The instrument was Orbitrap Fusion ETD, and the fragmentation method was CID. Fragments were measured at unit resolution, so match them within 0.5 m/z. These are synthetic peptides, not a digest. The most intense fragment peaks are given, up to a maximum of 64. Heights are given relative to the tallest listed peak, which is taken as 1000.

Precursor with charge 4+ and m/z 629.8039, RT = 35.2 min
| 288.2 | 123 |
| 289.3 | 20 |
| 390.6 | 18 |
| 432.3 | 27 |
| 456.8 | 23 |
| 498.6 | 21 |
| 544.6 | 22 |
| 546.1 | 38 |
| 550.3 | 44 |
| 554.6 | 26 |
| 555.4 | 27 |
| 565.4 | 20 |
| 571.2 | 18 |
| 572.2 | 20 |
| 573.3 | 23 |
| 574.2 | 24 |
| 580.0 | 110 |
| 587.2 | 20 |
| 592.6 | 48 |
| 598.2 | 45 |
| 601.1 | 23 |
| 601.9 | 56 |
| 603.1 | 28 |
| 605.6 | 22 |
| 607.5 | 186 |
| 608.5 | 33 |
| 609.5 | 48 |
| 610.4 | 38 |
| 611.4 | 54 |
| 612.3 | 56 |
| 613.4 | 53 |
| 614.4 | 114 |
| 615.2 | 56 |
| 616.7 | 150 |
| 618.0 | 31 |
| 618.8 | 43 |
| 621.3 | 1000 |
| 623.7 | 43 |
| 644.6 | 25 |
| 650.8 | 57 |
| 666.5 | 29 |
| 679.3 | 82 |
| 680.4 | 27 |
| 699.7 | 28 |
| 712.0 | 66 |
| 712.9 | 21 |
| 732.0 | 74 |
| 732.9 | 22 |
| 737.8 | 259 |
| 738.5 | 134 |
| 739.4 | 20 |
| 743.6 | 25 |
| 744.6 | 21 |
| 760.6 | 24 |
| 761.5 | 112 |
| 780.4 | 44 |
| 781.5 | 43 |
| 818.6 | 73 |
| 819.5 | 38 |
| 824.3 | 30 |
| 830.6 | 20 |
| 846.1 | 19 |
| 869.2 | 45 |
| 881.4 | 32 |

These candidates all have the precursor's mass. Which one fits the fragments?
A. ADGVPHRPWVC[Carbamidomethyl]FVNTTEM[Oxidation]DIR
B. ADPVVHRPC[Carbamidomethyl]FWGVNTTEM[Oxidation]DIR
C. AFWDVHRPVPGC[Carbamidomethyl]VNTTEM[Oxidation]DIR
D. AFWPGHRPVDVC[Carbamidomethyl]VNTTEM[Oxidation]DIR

C fits best.

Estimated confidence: 99%
Assigned peaks: y2 +IR at 288.2, y4 +M[Oxidation]D at 550.3, y5 +E at 679.3, y6 +T at 780.4, y7 +T at 881.4, b13^2+ at 761.5, b15^3+ +NT at 580.0, b16-H2O^3+ at 607.5, y5 M+1 at 680.4